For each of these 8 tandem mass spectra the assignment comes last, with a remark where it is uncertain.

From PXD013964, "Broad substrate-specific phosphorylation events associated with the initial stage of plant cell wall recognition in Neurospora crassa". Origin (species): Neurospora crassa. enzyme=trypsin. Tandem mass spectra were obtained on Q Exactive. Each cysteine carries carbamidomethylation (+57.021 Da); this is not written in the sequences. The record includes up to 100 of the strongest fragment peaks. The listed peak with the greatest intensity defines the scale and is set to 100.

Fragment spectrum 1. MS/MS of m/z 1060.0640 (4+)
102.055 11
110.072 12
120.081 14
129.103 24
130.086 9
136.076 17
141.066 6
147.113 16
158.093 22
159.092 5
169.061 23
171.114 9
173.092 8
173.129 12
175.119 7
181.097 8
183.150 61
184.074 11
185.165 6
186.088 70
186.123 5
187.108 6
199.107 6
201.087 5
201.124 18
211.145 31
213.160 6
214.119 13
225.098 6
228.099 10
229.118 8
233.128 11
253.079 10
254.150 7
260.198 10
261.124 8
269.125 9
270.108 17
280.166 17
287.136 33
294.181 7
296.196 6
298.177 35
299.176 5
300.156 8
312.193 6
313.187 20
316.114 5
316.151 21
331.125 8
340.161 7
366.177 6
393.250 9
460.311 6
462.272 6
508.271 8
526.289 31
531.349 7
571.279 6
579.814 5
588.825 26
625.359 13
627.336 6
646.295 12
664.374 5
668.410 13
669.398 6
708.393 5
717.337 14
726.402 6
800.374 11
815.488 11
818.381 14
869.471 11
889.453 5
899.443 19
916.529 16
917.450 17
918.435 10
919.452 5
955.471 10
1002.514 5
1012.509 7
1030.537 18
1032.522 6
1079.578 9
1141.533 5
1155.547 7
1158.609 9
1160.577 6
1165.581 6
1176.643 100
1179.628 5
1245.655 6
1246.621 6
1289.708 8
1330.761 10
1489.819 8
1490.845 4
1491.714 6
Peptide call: NATPISLDVTNDEALDAEVAKHDLVISLIPYTFHATVIK with an M+3 precursor 75%; else NATPISLDVTN[+0.9840]DEALDAEVAKHDLVISLIPYTFHATVIK with an M+2 precursor 15%
From protein: Saccharopine dehydrogenase [NADP(+), L-glutamate-forming] (NCU03748, F5HDY3); Protein positions: 49-87
Peak identities, taking the likeliest candidate:
y_1 +K: 147.113
y_2 +I: 260.198
y_4 +TV: 460.311
y_5 +A: 531.349
y_6 +H: 668.410
y_7 +F: 815.488
y_8 +T: 916.529
y_9 +Y: 1079.578
y_10 +P: 1176.643
y_10(2+): 588.825
y_11 +I: 1289.708
y_13 +SL: 1489.819
b_2 +NA: 186.088
b_3 +T: 287.136
y_1-H2O: 129.103
y_1-NH3: 130.086
y_10-H2O(2+): 579.814
b_2-NH3: 169.061
b_3-H2O: 269.125
b_3-NH3: 270.108
b_4-H2O: 366.177
a_2: 158.093
internal-PIS-H2O: 280.166
internal-TPI-H2O: 294.181
internal-PIS: 298.177
internal-ALD: 300.156
internal-TPI: 312.193
internal-DEA: 316.114
internal-SLD: 316.151
internal-TND: 331.125
internal-PISLD: 526.289
internal-PISLDV: 625.359
internal-PYTFH: 646.295
internal-PYTFHA: 717.337
imm(E): 102.055
imm(H): 110.072
imm(F): 120.081
imm(Y): 136.076

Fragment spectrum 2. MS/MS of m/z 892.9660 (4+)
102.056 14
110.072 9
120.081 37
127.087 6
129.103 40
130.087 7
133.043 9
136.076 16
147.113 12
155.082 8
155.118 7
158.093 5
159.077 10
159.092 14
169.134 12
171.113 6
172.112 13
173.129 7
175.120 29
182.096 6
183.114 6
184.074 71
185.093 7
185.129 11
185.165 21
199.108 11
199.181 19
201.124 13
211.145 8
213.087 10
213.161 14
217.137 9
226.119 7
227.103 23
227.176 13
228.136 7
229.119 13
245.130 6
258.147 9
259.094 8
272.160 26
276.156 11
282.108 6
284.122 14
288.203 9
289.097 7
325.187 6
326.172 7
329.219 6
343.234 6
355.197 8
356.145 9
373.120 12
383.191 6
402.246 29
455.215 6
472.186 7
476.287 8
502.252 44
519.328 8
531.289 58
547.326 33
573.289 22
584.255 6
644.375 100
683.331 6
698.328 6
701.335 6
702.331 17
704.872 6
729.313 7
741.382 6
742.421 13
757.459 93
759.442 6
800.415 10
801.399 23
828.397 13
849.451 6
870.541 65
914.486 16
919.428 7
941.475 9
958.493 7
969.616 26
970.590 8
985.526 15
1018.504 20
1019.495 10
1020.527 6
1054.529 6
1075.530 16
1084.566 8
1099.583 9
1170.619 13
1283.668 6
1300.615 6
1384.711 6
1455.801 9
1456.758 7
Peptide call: KVTFAPDCVGPEVEEIVNKADNGEVILLENLR with an M+1 precursor 50%; else KVTFAPDCVGPEVEEIVNKADN[+0.9840]GEVILLENLR 45%
From protein: Phosphoglycerate kinase (pgk-1, P38667); Protein positions: 92-123
Peak identities, taking the likeliest candidate:
y_1 +R: 175.120
y_2 +L: 288.203
y_3 +N: 402.246
y_4 +E: 531.289
y_6 +LL: 757.459
y_7 +I: 870.541
y_8 +V: 969.616
y_13: 1455.801
y_15(2+) +NK: 849.451
y_19(2+): 1084.566
b_3 +KVT: 329.219
b_4 +F: 476.287
b_5 +A: 547.326
b_6 +P: 644.375
b_8 +DC: 919.428
b_9 +V: 1018.504
b_10 +G: 1075.530
y_1-NH3: 158.093
b_2-NH3: 211.145
b_7-H2O: 741.382
a_5: 519.328
internal-APD: 284.122
internal-PEV: 326.172
internal-PDC: 373.120
internal-VGPE: 383.191
internal-PEVE: 455.215
internal-PDCV: 472.186
internal-PEVEE: 584.255
imm(E): 102.056
imm(F): 120.081
imm(C(cam)): 133.043

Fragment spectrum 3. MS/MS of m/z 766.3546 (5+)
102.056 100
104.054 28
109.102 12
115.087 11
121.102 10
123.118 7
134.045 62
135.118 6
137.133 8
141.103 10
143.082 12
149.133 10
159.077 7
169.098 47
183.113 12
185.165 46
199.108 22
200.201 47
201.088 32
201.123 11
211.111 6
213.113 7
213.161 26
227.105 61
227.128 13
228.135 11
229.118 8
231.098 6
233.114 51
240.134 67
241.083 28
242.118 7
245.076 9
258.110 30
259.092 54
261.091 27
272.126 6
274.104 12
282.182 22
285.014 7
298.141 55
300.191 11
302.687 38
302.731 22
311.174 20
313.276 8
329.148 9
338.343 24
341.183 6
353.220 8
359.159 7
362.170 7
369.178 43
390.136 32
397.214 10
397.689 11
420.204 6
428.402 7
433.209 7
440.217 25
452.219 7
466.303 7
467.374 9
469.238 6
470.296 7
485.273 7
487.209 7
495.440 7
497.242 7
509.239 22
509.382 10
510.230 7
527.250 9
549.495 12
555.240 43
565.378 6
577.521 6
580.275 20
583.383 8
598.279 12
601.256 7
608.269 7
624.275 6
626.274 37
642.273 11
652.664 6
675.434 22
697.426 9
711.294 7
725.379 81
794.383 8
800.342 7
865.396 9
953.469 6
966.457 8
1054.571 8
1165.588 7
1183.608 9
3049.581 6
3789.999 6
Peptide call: LVSLGLNLDEEPEAAADAPAAAEGTPAAETGDSAMEEVD with an M+1 precursor 60%
Peak identities:
y_1 +D: 134.045
y_2 +V: 233.114
b_2 +LV: 213.161
b_3 +S: 300.191
b_5 +LG: 470.296
b_6 +L: 583.383
b_7 +N: 697.426
b_10 +LDE: 1054.571
b_11 +E: 1183.608
b_3-H2O: 282.182
b_6-H2O: 565.378
b_11-H2O: 1165.588
a_2: 185.165
imm(E): 102.056
imm(M): 104.054

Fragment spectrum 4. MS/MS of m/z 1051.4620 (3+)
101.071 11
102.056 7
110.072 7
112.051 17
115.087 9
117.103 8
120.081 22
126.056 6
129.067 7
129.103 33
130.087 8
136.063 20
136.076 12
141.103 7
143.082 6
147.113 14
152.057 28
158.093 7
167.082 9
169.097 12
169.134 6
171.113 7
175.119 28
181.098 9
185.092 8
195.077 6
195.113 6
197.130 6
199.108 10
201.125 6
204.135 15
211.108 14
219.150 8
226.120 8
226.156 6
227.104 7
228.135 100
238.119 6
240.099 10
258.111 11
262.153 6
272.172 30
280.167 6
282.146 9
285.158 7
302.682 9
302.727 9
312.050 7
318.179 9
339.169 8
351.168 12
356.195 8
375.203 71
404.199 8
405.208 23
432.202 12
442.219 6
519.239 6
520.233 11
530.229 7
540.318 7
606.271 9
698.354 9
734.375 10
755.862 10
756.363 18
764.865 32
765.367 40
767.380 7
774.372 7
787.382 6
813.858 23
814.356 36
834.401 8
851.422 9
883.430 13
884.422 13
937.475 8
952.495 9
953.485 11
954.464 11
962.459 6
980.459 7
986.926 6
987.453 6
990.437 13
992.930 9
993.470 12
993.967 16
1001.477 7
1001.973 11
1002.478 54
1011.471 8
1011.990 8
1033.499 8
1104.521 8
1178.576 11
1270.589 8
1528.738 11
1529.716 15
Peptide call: LAAAAAAAGQDASSFSDITSTSS[+79.9663]PSAESSPCR with an M+1 precursor 50%; else LAAAAAAAGQDASSFSDITSTS[+79.9663]SPSAESSPCR with an M+1 precursor 10%; else LAAAAAAAGQDASSFSDITS[+79.9663]TSSPSAESSPCR with an M+1 precursor 5%
Peak identities, taking the likeliest candidate:
y_1 +R: 175.119
y_3 +PC: 432.202
y_4 +S: 519.239
y_5 +S: 606.271
y_9: 990.437
b_7: 540.318
y_1-NH3: 158.093
y_10-H3PO4(2+): 530.229
y_19-H3PO4(2+): 992.930
imm(Q): 101.071
imm(E): 102.056
imm(F): 120.081

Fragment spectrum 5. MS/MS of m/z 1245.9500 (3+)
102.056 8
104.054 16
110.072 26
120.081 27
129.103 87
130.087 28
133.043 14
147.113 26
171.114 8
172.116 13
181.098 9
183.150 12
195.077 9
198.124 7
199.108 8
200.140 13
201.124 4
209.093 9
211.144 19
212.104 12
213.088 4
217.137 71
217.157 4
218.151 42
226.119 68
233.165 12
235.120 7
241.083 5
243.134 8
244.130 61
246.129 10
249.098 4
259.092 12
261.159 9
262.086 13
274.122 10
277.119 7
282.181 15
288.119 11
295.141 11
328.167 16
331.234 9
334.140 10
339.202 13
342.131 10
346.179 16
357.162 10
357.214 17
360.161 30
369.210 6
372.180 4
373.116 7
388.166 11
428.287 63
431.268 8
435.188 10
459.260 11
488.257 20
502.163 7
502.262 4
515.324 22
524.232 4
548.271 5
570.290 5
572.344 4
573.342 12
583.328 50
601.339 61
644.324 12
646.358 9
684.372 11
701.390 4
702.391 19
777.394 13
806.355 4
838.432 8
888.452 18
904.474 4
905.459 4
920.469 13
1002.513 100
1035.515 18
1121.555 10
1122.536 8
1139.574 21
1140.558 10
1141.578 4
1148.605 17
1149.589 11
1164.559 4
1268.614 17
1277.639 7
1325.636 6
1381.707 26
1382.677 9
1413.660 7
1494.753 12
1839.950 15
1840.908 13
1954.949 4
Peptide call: MIDKLTGEFIEETCINPTFILEHPQMMSPLAK with an M+2 precursor 70%; else MIDKLTGEFIEETCIN[+0.9840]PTFILEHPQMMSPLAK with an M+1 precursor 30%
From protein: lysine--tRNA ligase (NCU04020, Q1K609); Protein positions: 459-490
Peak identities, taking the likeliest candidate:
y_1 +K: 147.113
y_2 +A: 218.151
y_3 +L: 331.234
y_4 +P: 428.287
y_5 +S: 515.324
y_6 +M: 646.358
y_7 +M: 777.394
y_8 +Q: 905.459
y_9 +P: 1002.513
y_10 +H: 1139.574
y_10(2+): 570.290
y_11 +E: 1268.614
y_12 +L: 1381.707
y_13 +I: 1494.753
y_16 +PTF: 1839.950
y_16(2+): 920.469
y_20(2+): 1164.559
b_3 +MID: 360.161
b_4 +K: 488.257
b_5 +L: 601.339
b_6 +T: 702.391
b_8 +GE: 888.452
b_9 +F: 1035.515
b_10 +I: 1148.605
b_11 +E: 1277.639
y_1-H2O: 129.103
y_1-NH3: 130.087
y_2-H2O: 200.140
y_2-NH3: 201.124
y_10-H2O: 1121.555
y_10-NH3: 1122.536
b_5-H2O: 583.328
b_6-H2O: 684.372
a_2: 217.137
a_5: 573.342
internal-PT-CO: 171.114
internal-PT-H2O: 181.098
internal-PL-CO: 183.150
internal-PQ-CO: 198.124
internal-PT: 199.108
internal-PL: 211.144
internal-NP: 212.104
internal-PQ: 226.119
internal-FI-CO: 233.165
internal-HP: 235.120
internal-EE-H2O: 241.083
internal-IE: 243.134
internal-DK: 244.130
internal-CI-CO: 246.129
internal-EE: 259.092
internal-FI: 261.159
internal-TC: 262.086
internal-CI: 274.122
internal-EF: 277.119
internal-PLA: 282.181
internal-TGE: 288.119
internal-PTF-H2O: 328.167
internal-GEF: 334.140
internal-PTF: 346.179
internal-PQM: 357.162
internal-IDK: 357.214
internal-IEE: 372.180
internal-CIN: 388.166
internal-TGEF: 435.188
internal-PTFI: 459.260
internal-PTFIL: 572.344
internal-PTFILE: 701.390
imm(E): 102.056
imm(M): 104.054
imm(H): 110.072
imm(F): 120.081
imm(C(cam)): 133.043

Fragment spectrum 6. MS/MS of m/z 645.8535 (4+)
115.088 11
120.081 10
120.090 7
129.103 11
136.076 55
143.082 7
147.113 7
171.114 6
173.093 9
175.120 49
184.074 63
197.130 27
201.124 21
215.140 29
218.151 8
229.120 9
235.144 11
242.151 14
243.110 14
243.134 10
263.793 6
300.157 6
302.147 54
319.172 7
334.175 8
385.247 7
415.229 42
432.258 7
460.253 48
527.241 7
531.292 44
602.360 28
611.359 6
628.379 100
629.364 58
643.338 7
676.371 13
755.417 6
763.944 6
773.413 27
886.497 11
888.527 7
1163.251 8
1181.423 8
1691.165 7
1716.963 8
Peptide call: AAVYVTAVLEYLTAEVLELAGNAAK with an M+1 precursor 90%
Molecular formula: C118H191N27O37; Calculated monoisotopic mass: 2578.3894 Da; Bond coverage: 10 of 24; From protein: Histone H2A.Z (hH2Az, Q873G4); Protein positions: 61-85
Peak identities:
y_1 +K: 147.113
y_2 +A: 218.151
y_5 +GNA: 460.253
y_6 +A: 531.292
y_8 +EL: 773.413
y_9 +L: 886.497
b_2 +AA: 143.082
b_3 +V: 242.151
b_7: 676.371
b_9 +VL: 888.527
y_1-H2O: 129.103
y_2-NH3: 201.124
y_8-H2O: 755.417
a_2: 115.088
internal-AGN: 243.110
internal-AEV: 300.157
internal-AVY: 334.175
internal-TAVL: 385.247
imm(Y): 136.076

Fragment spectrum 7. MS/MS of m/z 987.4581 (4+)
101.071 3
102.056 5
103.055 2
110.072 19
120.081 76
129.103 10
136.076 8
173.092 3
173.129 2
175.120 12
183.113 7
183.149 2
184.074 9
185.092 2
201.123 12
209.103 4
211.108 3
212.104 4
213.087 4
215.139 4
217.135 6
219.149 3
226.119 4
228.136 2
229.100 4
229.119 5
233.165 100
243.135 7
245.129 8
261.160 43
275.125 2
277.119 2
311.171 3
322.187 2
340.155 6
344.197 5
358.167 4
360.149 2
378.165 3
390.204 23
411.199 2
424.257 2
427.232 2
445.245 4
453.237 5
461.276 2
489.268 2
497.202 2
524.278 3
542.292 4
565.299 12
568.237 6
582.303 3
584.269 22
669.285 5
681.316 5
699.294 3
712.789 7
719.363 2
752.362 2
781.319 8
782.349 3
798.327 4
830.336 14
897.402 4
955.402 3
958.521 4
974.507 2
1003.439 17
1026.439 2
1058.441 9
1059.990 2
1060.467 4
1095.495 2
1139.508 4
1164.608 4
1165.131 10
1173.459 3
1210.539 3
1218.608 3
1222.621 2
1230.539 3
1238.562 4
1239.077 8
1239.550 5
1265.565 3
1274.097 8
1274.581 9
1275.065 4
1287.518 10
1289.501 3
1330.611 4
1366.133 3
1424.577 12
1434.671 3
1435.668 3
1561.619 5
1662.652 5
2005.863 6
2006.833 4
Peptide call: FIEVETPMMHAIAGGATALPFVTHHNDLDMDMFMR with an M+1 precursor 99%
Molecular formula: C174H265N45O50S5; Calculated monoisotopic mass: 3944.8180 Da; Bond coverage: 22 of 34; From protein: lysine--tRNA ligase (NCU04020, Q1K609); Protein positions: 281-315
Peak identities:
y_1 +R: 175.120
y_4 +MFM: 584.269
y_5 +D: 699.294
y_6 +M: 830.336
y_8 +LD: 1058.441
y_9 +D: 1173.459
y_10 +N: 1287.518
y_11 +H: 1424.577
y_11(2+): 712.789
y_12 +H: 1561.619
y_12(2+): 781.319
y_13 +T: 1662.652
y_16 +PFV: 2005.863
y_16(2+): 1003.439
y_16(3+): 669.285
y_17(2+) +L: 1059.990
y_18(2+) +A: 1095.495
y_22(2+): 1238.562
y_23(2+) +A: 1274.097
y_24(2+) +I: 1330.611
y_25(2+) +A: 1366.133
y_26(2+) +H: 1434.671
b_2 +FI: 261.160
b_3 +E: 390.204
b_4 +V: 489.268
b_6 +ET: 719.363
y_23-NH3(2+): 1265.565
b_9-H2O: 1060.467
b_27-H2O(2+): 1435.668
a_2: 233.165
a_4: 461.276
internal-AT: 173.092
internal-VT-CO: 173.129
internal-VT-H2O: 183.113
internal-VT: 201.123
internal-HA: 209.103
internal-EV-H2O: 211.108
internal-IE-CO: 215.139
internal-PF-CO: 217.135
internal-PM: 229.100
internal-EV: 229.119
internal-IE: 243.135
internal-PF: 245.129
internal-HH: 275.125
internal-HAI: 322.187
internal-PFV: 344.197
internal-PFVT: 445.245
internal-PMMH: 497.202
internal-PMMHA: 568.237
internal-PFVTH: 582.303
internal-PMMHAI: 681.316
imm(E): 102.056
imm(H): 110.072
imm(F): 120.081

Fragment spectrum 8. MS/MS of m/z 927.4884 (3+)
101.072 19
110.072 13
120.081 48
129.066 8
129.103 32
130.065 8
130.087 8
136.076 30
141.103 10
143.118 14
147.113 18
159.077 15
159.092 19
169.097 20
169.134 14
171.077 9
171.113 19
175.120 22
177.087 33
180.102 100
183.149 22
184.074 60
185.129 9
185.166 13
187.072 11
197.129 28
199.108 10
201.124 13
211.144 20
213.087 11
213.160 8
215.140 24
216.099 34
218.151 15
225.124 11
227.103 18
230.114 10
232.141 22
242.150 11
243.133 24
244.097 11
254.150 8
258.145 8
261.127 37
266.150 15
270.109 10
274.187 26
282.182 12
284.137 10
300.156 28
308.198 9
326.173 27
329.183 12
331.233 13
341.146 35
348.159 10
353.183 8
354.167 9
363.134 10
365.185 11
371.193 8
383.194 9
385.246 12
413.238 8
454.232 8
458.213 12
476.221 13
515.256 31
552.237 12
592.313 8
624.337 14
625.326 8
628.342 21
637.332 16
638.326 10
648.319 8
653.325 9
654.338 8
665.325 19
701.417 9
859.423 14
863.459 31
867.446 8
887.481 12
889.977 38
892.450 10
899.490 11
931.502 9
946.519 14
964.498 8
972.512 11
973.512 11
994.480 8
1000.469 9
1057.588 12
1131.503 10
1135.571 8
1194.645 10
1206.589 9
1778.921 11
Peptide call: LM[+15.9949]SQLEGIIPALESSHGIWGALELAK with an M+1 precursor 90%
Molecular formula: C125H203N31O38S; Calculated monoisotopic mass: 2778.4626 Da; Bond coverage: 12 of 25; From protein: Tryptophan synthase (trp-3, P13228); Protein positions: 643-668
Peak identities:
y_1 +K: 147.113
y_2 +A: 218.151
y_3 +L: 331.233
y_7: 701.417
y_8 +W: 887.481
y_10 +GI: 1057.588
y_11 +H: 1194.645
y_17: 1778.921
y_17(2+): 889.977
y_18(2+) +I: 946.519
b_2 +LM[+15.9949]: 261.127
b_3 +S: 348.159
b_4 +Q: 476.221
y_1-H2O: 129.103
y_1-NH3: 130.087
y_2-NH3: 201.124
b_2-CH4SO: 197.129
b_4-H2O: 458.213
imm(Q): 101.072
imm(H): 110.072
imm(W): 159.092